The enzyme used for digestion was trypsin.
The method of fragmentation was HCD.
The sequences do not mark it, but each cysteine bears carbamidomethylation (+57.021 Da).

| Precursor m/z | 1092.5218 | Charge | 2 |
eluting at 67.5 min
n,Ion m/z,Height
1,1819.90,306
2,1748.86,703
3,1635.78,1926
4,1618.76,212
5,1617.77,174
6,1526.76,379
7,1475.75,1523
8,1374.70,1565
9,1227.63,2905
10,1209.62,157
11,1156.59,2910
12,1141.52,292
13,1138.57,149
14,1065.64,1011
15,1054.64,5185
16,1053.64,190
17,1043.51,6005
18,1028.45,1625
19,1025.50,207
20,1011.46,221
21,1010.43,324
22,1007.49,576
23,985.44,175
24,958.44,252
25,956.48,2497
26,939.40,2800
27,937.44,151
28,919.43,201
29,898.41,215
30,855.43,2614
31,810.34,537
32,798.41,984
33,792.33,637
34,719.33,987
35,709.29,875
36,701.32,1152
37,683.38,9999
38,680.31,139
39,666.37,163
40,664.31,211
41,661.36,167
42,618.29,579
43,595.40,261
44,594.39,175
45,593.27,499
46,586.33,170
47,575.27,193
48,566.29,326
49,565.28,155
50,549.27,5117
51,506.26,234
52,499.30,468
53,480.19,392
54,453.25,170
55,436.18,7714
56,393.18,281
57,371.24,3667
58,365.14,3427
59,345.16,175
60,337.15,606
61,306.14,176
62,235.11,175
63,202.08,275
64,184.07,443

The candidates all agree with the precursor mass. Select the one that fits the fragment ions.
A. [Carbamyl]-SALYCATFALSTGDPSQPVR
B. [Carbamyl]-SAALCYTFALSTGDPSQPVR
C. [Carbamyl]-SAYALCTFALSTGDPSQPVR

C, i.e. [Carbamyl]-SAYALCTFALSTGDPSQPVR.

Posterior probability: 0.99
Peaks accounted for: 371.24: y3, 499.30: y4, 586.33: y5, 683.38: y6, 798.41: y7, 855.43: y8, 956.48: y9, 1043.51: y10, 1156.59: y11, 1227.63: y12, 1374.70: y13, 1475.75: y14, 1635.78: y15, 1748.86: y16, 1819.90: y17, 202.08: b2, 365.14: b3, 436.18: b4, 549.27: b5, 709.29: b6, 810.34: b7, 1028.45: b9, 1025.50: y10-H2O, 1138.57: y11-H2O, 1209.62: y12-H2O, 1617.77: y15-H2O, 1618.76: y15-NH3, 184.07: b2-H2O, 792.33: b7-H2O, 939.40: b8-H2O, 1010.43: b9-H2O, 337.15: a3, 235.11: internal-AY, 306.14: internal-AYA, 345.16: internal-ALC, 480.19: internal-CTFA